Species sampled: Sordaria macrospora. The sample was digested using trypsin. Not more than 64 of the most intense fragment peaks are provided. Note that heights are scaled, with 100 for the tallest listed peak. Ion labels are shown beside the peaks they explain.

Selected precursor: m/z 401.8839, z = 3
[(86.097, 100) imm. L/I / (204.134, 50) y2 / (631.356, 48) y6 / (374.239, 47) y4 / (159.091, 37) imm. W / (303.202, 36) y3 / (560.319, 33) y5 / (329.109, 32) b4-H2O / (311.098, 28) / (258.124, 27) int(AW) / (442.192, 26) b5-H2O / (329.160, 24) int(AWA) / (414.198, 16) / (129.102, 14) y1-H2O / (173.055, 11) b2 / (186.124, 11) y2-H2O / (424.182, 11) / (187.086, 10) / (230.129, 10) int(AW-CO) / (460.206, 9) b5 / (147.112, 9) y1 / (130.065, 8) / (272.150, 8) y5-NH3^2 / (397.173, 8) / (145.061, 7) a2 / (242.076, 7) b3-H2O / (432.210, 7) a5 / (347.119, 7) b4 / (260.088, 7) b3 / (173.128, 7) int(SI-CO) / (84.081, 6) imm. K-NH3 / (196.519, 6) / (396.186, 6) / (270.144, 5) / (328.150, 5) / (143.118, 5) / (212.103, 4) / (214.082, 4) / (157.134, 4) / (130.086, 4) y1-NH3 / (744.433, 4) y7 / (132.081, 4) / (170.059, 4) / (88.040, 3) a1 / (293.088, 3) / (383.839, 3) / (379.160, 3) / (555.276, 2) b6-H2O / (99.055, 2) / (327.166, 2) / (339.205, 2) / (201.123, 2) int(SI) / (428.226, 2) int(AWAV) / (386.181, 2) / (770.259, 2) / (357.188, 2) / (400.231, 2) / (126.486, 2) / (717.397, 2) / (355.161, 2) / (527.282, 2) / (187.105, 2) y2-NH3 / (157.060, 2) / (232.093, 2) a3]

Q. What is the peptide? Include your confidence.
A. {"N(deam)GSSIIAWAVGK": "99%"}

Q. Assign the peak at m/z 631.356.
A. That's y6 at m/z 631.356, in other words the last 6 residues (AWAVGK), charge 1+.